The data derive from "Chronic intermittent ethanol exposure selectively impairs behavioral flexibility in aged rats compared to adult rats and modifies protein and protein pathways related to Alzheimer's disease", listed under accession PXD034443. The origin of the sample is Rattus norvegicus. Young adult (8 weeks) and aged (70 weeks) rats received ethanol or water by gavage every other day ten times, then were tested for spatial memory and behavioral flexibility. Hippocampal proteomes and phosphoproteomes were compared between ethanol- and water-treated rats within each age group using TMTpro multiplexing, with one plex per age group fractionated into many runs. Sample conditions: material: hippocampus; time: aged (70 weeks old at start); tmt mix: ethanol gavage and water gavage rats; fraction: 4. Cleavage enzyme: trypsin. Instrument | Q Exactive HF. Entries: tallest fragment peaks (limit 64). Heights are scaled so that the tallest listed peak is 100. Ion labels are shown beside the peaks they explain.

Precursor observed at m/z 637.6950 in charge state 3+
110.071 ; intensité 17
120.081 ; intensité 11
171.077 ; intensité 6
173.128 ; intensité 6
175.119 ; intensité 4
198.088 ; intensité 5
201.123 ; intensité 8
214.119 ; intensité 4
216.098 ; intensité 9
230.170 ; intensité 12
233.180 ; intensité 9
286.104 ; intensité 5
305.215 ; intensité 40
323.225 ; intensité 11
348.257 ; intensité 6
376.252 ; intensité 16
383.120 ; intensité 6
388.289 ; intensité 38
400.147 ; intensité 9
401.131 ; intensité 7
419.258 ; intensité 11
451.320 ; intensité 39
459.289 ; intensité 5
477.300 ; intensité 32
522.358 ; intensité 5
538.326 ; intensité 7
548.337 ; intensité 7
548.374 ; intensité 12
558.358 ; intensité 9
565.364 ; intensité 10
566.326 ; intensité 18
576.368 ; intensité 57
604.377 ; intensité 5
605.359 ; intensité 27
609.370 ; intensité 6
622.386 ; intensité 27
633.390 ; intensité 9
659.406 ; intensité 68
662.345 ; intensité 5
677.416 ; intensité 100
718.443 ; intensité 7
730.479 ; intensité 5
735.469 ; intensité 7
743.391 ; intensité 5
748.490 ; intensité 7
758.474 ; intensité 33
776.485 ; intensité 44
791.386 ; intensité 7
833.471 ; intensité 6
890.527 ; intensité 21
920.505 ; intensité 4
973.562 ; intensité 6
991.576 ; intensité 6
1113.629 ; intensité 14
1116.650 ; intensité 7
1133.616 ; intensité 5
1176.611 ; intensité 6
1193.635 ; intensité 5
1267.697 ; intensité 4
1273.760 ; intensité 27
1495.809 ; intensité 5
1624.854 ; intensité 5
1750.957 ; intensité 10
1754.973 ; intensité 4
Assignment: no reliable match
Measured neutral mass: 1910.063 Da